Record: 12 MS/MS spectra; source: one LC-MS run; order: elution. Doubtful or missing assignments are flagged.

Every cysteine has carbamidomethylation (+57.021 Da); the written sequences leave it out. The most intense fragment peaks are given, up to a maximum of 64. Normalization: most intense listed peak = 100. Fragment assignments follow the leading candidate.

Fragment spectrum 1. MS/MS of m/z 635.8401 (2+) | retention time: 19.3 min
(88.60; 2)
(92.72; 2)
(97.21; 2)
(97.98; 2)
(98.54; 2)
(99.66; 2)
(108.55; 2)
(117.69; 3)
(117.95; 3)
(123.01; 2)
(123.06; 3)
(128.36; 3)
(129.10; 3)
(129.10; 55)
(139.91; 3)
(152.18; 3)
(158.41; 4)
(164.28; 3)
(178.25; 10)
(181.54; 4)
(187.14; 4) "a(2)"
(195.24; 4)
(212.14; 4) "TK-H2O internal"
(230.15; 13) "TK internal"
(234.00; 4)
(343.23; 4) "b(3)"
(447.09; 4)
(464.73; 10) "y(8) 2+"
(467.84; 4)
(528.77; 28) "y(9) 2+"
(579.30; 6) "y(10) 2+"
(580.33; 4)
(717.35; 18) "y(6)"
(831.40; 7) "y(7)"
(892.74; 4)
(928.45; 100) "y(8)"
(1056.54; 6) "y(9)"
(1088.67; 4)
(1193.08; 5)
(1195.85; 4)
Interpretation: LTKPNPTQSER - 99%
Mods: none; Calculated mass: 1269.6677 Da; Precursor mass error: -1.6 ppm; Cleavages seen: 5 of 10; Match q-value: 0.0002

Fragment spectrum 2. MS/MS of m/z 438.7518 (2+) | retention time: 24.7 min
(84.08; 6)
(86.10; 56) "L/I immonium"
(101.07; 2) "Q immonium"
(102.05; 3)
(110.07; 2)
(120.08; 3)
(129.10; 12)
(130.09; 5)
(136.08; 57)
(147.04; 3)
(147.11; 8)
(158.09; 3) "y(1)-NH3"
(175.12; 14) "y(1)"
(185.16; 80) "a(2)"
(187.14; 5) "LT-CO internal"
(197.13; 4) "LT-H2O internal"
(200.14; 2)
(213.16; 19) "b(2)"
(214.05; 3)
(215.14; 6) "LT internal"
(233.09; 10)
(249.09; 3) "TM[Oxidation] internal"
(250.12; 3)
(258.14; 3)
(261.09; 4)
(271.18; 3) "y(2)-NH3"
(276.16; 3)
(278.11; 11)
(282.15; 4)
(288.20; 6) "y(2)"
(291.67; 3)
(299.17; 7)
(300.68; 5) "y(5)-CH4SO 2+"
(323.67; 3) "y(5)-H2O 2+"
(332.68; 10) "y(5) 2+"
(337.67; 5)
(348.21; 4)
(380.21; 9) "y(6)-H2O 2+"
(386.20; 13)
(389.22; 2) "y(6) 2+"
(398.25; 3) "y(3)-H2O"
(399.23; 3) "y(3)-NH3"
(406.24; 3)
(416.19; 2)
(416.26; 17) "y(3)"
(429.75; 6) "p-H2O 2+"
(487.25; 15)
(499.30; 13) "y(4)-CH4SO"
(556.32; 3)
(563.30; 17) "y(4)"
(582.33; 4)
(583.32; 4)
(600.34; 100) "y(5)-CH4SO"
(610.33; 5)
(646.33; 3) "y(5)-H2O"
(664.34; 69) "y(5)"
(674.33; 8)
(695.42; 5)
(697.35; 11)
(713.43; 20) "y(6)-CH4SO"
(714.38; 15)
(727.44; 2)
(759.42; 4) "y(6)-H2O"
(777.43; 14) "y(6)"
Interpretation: VLTM[Oxidation]QIR - 99%
Mods: oxidation on M4; Calculated mass: 875.4899 Da; Precursor mass error: -0.9 ppm; Cleavages seen: 6 of 6; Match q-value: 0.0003

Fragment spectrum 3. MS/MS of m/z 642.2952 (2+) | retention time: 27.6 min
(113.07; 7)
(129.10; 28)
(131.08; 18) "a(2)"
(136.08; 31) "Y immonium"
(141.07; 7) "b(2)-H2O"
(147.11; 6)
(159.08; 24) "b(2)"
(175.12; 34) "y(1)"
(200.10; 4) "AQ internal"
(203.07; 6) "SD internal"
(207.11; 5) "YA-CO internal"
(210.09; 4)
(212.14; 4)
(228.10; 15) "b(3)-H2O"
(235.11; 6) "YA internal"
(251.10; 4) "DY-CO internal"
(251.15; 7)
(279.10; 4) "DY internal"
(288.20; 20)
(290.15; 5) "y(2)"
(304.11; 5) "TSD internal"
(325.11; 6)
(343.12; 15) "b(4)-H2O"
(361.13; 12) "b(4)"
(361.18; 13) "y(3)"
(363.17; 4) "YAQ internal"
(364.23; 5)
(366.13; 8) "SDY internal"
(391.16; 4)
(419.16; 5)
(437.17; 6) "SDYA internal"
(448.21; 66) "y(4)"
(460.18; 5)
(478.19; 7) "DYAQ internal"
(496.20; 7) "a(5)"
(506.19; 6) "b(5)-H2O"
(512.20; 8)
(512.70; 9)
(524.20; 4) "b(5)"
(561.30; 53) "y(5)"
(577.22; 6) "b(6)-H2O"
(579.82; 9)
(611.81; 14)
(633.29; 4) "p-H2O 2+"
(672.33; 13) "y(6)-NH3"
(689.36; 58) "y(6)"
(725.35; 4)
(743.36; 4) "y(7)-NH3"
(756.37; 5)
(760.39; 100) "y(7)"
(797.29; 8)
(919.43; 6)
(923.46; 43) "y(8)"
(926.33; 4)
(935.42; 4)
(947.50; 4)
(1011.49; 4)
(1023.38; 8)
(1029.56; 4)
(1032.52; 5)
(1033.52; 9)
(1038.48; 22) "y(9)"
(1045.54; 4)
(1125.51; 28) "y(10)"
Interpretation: GTSDYAQISADR - 99%
Mods: none; Calculated mass: 1282.5790 Da; Precursor mass error: -2.4 ppm; Cleavages seen: 10 of 11; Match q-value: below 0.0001

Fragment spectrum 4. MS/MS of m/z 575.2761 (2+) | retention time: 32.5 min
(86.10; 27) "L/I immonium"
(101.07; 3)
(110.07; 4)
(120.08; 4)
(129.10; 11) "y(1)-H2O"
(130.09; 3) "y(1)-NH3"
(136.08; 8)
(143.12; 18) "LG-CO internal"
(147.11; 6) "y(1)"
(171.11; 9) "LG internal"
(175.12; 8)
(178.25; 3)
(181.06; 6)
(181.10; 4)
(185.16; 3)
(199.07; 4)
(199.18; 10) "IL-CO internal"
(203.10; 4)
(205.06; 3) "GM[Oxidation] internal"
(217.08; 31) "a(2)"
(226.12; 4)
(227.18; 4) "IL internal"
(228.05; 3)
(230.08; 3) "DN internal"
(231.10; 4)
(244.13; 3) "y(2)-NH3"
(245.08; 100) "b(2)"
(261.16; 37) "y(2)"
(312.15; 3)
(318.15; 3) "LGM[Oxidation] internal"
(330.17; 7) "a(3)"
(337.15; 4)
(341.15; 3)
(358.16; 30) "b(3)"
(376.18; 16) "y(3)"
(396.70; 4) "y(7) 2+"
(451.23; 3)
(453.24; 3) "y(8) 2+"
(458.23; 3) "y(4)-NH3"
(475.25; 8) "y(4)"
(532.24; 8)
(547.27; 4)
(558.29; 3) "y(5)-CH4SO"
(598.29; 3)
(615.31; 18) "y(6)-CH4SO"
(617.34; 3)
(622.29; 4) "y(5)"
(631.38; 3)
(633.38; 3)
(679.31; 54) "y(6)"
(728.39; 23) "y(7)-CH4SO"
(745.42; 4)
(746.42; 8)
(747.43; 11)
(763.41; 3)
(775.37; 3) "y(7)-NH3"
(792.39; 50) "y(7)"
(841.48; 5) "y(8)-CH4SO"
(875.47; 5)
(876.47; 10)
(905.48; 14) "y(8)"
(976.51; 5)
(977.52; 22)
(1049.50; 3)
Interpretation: DEILGM[Oxidation]VDNK - 99%
Mods: oxidation on M6; Calculated mass: 1148.5383 Da; Precursor mass error: -0.6 ppm; Cleavages seen: 8 of 9; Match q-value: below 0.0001

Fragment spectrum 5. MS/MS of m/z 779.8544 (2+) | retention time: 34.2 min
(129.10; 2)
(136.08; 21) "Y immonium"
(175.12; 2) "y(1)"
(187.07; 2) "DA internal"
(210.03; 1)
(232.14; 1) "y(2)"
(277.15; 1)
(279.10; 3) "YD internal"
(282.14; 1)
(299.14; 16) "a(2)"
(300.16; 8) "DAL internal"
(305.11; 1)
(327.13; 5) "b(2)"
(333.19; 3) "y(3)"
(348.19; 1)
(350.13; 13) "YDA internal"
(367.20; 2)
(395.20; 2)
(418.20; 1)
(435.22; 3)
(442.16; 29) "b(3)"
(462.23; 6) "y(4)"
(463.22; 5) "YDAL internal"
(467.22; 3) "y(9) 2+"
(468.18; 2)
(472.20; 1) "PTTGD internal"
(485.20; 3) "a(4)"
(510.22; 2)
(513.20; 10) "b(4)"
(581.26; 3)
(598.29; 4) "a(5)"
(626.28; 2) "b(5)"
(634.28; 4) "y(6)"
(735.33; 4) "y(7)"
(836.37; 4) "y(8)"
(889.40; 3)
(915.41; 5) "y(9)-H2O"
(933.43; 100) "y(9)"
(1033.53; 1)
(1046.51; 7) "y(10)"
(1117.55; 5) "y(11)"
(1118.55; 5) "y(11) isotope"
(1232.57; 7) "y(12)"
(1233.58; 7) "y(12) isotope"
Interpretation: YYDALPTTGDETGR - 99%
Mods: none; Calculated mass: 1557.6947 Da; Precursor mass error: -0.3 ppm; Cleavages seen: 11 of 13; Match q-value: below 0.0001

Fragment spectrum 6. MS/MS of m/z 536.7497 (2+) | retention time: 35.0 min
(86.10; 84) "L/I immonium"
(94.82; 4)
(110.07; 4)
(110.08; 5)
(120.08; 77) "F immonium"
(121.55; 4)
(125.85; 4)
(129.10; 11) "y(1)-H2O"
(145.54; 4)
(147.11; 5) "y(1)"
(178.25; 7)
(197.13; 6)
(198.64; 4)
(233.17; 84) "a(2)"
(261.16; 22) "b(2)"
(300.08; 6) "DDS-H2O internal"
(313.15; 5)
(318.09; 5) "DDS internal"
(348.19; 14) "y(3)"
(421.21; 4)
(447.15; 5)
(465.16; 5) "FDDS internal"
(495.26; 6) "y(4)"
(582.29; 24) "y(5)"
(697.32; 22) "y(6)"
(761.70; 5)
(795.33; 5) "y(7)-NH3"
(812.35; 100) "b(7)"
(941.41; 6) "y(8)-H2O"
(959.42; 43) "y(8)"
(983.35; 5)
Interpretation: LFDDSFSNK - 99%
Mods: none; Calculated mass: 1071.4873 Da; Precursor mass error: -2.3 ppm; Cleavages seen: 8 of 8; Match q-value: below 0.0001

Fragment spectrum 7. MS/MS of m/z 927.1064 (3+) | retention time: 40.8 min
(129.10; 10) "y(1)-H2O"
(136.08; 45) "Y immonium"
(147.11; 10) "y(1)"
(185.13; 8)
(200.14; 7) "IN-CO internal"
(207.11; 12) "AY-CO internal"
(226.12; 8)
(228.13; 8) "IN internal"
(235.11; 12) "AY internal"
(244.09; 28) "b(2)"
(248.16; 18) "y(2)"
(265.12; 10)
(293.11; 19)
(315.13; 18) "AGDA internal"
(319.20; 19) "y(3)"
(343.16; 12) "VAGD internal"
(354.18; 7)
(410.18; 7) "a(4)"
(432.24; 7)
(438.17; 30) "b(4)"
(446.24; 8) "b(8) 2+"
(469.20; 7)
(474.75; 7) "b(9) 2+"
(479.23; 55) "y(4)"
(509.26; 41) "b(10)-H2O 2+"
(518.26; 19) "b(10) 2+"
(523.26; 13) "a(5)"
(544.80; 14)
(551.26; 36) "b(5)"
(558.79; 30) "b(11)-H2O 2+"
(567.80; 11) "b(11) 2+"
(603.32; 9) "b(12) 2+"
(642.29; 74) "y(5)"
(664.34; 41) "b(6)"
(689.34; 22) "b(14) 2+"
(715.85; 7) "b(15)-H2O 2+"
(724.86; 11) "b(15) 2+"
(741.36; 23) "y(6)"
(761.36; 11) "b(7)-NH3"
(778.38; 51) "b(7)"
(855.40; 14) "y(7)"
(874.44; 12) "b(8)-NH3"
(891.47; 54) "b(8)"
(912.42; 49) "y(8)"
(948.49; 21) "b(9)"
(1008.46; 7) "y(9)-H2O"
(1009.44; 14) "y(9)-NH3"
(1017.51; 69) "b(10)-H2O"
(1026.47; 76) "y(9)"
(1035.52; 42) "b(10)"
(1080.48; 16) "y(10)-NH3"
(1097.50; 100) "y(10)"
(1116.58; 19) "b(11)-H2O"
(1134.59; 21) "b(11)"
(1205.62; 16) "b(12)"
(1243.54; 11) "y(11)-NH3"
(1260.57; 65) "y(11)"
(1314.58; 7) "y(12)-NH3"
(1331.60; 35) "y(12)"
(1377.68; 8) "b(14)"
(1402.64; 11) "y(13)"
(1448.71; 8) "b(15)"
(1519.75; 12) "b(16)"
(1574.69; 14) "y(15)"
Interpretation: NEGHIINIGSVAGDAAYANGNVYCATK - 99%
Mods: only the fixed ones; Calculated mass: 2778.3031 Da; Precursor mass error: -2.1 ppm; Cleavages seen: 23 of 26; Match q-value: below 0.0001

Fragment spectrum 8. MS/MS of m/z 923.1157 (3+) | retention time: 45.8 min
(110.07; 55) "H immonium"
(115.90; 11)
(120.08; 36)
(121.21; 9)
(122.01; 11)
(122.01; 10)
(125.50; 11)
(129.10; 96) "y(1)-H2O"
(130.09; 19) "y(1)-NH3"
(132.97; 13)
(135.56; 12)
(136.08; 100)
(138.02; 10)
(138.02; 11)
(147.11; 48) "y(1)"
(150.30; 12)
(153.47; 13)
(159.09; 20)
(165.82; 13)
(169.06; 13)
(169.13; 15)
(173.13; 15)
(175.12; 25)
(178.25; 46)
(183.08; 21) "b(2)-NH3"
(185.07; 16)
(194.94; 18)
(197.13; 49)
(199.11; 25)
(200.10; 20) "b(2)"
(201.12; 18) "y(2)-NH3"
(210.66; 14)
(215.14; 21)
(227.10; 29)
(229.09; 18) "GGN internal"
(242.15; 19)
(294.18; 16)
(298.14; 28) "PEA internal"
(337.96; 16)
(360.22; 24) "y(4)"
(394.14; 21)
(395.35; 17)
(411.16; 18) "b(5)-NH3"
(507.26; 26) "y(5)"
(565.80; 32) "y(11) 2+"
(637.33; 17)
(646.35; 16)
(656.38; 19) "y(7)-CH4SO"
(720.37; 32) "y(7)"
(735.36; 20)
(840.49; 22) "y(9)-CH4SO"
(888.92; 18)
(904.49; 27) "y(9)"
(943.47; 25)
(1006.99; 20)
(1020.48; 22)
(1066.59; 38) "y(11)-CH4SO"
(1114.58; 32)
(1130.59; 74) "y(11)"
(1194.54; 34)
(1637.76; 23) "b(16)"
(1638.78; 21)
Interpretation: AQGGNVGLSLHEDDLMPEALNVM[Oxidation]AAAK - 90%
Mods: oxidation on M23; Calculated mass: 2766.3317 Da; Precursor mass error: -2.3 ppm; Cleavages seen: 7 of 26; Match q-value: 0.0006

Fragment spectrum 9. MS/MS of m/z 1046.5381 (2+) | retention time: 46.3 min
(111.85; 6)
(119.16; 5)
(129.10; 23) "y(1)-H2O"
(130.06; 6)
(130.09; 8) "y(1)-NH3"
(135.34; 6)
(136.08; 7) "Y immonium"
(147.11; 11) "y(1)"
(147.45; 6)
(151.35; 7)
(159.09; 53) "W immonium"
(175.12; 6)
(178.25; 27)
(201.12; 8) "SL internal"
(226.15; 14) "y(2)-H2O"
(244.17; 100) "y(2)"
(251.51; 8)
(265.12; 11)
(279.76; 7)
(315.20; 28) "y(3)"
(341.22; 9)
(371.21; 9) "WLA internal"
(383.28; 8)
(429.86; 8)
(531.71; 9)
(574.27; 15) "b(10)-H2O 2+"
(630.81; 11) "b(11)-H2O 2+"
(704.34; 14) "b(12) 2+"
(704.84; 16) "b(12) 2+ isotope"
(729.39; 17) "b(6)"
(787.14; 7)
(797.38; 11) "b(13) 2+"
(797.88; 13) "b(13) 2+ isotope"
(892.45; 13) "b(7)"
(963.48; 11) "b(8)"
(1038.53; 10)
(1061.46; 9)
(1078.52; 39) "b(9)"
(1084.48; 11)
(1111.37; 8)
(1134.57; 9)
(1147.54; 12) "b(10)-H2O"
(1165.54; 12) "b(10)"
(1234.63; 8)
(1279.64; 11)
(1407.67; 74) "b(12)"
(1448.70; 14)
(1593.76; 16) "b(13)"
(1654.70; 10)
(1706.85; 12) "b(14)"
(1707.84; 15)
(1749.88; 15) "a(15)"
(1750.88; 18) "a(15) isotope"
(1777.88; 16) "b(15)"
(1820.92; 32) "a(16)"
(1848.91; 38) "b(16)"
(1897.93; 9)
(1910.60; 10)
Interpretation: RQTTEIYADSLEWLAAPK - 99%
Mods: none; Calculated mass: 2091.0637 Da; Precursor mass error: -1.0 ppm; Cleavages seen: 11 of 17; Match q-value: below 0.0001

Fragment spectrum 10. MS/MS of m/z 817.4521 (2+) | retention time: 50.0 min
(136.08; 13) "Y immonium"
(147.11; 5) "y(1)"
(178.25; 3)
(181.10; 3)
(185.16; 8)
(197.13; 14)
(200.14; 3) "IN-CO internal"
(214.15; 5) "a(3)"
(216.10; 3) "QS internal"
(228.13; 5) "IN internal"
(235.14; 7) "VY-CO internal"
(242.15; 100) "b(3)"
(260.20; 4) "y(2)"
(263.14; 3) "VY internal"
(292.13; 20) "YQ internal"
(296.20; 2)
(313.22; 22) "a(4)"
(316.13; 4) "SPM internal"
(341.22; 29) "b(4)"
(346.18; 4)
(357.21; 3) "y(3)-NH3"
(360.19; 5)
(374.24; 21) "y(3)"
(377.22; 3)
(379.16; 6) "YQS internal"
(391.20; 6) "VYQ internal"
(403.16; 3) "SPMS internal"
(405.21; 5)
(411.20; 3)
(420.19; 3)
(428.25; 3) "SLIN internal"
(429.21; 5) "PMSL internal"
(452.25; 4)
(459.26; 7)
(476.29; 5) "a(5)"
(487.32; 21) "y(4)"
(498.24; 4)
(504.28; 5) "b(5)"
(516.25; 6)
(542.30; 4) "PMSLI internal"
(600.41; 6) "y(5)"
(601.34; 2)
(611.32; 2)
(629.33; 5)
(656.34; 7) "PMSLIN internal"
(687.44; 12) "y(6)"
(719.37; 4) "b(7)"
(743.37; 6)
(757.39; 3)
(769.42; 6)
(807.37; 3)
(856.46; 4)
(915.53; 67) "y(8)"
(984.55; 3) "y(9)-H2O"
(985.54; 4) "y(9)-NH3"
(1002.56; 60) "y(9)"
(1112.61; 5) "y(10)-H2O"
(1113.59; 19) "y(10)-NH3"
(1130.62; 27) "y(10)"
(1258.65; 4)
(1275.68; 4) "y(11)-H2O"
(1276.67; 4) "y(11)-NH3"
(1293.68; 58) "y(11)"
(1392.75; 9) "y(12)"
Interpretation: GALVYQSPMSLINIK - 50%; GALVYQSPMSIINIK - 50%

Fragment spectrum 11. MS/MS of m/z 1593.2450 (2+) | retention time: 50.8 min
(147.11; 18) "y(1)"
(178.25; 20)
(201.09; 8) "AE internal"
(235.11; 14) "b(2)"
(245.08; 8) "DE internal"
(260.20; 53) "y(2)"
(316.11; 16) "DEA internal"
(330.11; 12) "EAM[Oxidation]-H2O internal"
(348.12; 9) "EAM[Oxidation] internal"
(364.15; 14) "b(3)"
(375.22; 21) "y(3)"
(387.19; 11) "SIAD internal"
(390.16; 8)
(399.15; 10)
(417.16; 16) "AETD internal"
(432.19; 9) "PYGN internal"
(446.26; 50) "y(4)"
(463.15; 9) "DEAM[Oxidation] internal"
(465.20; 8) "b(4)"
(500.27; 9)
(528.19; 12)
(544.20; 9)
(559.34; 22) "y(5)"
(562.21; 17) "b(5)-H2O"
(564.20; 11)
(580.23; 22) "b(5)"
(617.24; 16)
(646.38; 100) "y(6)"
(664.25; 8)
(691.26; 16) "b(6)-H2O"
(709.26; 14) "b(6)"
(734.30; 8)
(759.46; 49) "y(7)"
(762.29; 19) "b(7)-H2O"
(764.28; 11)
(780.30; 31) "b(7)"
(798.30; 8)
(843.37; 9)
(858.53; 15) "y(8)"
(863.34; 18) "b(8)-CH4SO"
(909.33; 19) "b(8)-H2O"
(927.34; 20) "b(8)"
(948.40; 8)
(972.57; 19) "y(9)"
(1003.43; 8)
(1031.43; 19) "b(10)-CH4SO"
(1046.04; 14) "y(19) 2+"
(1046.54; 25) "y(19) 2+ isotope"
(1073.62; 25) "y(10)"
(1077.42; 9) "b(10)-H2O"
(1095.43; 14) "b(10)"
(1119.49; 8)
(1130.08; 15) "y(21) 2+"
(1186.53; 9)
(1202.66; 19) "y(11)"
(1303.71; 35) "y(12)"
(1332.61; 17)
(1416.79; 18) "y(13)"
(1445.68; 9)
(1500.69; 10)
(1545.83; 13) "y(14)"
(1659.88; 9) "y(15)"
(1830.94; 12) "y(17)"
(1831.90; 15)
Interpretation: YAETDEAM[Oxidation]PAPYGNNELTETNVISIADLK - 99%
Mods: oxidation on M8; Calculated mass: 3184.4758 Da; Precursor mass error: -0.1 ppm; Cleavages seen: 24 of 28; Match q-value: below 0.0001

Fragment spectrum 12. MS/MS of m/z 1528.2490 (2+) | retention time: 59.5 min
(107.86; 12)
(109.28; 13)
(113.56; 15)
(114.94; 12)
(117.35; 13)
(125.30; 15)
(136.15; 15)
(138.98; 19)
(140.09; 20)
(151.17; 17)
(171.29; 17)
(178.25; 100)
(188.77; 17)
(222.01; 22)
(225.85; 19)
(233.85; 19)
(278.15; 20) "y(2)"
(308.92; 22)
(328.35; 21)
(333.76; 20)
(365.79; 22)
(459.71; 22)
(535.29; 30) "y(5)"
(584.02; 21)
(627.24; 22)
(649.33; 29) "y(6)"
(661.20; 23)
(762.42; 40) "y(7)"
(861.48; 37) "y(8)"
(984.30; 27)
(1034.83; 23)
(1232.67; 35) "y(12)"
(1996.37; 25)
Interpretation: GNNFEVLEDDITFTIDGNTVVLNGTVMK - 60%

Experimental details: Material from Prevotella intermedia ATCC 25611 = DSM 20706 was analysed. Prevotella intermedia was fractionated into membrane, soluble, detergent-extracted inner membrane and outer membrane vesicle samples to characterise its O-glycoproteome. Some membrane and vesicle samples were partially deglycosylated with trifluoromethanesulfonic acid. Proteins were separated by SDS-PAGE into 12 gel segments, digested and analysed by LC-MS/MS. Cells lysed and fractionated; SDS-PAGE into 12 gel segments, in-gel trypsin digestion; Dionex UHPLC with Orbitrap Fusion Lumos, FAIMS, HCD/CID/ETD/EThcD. Conditions of this sample: strain: ATCC 25611. The peptides result from digestion with trypsin. Instrument | Orbitrap Fusion Lumos.